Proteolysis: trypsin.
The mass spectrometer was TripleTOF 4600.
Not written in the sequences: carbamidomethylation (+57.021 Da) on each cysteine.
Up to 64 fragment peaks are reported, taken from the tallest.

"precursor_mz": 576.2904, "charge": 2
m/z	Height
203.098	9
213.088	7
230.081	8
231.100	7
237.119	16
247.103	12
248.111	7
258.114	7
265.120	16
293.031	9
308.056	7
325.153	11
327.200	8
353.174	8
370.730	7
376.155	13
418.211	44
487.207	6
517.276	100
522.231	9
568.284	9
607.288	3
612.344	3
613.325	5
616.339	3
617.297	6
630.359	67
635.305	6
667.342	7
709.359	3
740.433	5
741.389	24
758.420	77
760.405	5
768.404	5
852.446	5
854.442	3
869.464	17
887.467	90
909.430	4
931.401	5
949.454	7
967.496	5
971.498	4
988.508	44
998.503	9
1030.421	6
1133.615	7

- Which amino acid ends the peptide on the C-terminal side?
  Arginine (R)

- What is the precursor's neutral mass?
  A neutral mass of 1150.566 Da follows from (m/z − 1.00728) × 2.

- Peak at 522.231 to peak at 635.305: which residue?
  The gap comes to 113.074. The residue that fits is leucine or isoleucine (L/I), residue mass 113.084.

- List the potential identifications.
  YTEQIVNER, near certain, 99%

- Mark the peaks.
  213.088 -> int. TE-H2O | 231.100 -> int. TE | 265.120 -> b2 | 376.155 -> b3-H2O | 418.211 -> y3 | 517.276 -> y4 | 522.231 -> b4 | 612.344 -> y5-H2O | 613.325 -> y5-NH3 | 617.297 -> b5-H2O | 630.359 -> y5 | 635.305 -> b5 | 741.389 -> y6-NH3 | 758.420 -> y6 | 869.464 -> y7-H2O | 887.467 -> y7 | 971.498 -> y8-NH3 | 988.508 -> y8

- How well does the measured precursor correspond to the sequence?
  The calculated m/z equals 576.2882; accordingly, the error equals +3.8 ppm.